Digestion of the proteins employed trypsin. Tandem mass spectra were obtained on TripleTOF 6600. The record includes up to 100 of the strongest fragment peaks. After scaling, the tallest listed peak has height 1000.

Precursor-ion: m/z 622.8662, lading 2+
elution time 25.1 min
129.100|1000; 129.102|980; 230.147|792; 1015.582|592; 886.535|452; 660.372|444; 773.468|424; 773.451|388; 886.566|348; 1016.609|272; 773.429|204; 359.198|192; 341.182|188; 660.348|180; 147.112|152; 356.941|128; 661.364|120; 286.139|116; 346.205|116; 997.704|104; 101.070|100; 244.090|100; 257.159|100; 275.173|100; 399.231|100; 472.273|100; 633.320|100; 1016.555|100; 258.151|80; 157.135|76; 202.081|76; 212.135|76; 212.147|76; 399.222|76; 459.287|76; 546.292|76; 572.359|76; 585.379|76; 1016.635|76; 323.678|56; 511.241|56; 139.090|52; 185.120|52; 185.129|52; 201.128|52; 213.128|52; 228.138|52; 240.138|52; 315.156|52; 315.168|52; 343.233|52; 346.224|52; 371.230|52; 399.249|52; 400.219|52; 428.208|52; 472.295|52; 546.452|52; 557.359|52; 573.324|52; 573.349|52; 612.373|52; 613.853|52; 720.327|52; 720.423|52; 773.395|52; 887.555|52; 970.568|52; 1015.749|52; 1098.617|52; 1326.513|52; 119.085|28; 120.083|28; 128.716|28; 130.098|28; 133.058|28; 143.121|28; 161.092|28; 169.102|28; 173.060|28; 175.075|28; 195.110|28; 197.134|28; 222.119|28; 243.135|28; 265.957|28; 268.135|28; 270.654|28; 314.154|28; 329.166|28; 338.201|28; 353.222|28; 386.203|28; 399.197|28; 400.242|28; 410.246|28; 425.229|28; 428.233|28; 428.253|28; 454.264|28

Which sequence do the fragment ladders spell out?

A precursor at m/z 622.8662 with charge 2+ means a neutral mass of 1243.718 Da.

Series: y; read from: C-terminus; start: water plus a proton (19.018):
y1 147.112: +128.094 = K
y2 275.173: +128.061 = Q
y3 346.205: +71.032 = A
y4 459.287: +113.082 = L/I
y5 573.324: +114.037 = N
y6 660.372: +87.048 = S
y7 773.451: +113.079 = L/I
y8 886.535: +113.084 = L/I
y9 1015.582: +129.047 = E
Remainder from the last y ion to MH+: 229.14 = a gap consistent with K + T

b series | from N-terminus | start H+ (1.007):
b2 230.147: +229.140 = a gap consistent with K + T
b3 359.198: +129.051 = E
b4 472.273: +113.075 = L/I
b? 970.568: +498.295 = a gap of unknown composition
b? 1098.617: +128.049 = Q
MH+ less water exceeds the last b ion by 128.10, corresponding to K

So far the sequence reads [gap 229.140]ELLSNLAQK, with masses in place of the unread parts. Any L could be I.

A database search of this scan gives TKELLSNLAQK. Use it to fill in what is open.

Gap 229.140 -> TK (229.143)
The peptide's calculated mass is 1243.714 Da.

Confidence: 99%
Annotated peaks:
* 129.102 = y1-H2O
* 230.147 = b2
* 1015.582 = y9
* 886.535 = y8
* 660.372 = y6
* 773.451 = y7
* 359.198 = b3
* 341.182 = b3-H2O
* 147.112 = y1
* 346.205 = y3
* 101.070 = immonium Q
* 257.159 = y2-H2O
* 275.173 = y2
* 472.273 = b4
* 258.151 = y2-NH3
* 212.135 = b2-H2O
* 459.287 = y4
* 572.359 = y10^2+
* 585.379 = b5
* 213.128 = b2-NH3
* 315.168 = internal LSN
* 371.230 = internal KEL
* 557.359 = a5
* 573.324 = y5
* 613.853 = precursor-H2O^2+
* 970.568 = b9
* 1098.617 = b10
* 353.222 = internal KEL-H2O
* 386.203 = internal SNLA
* 428.253 = internal LLSN
* 454.264 = b4-H2O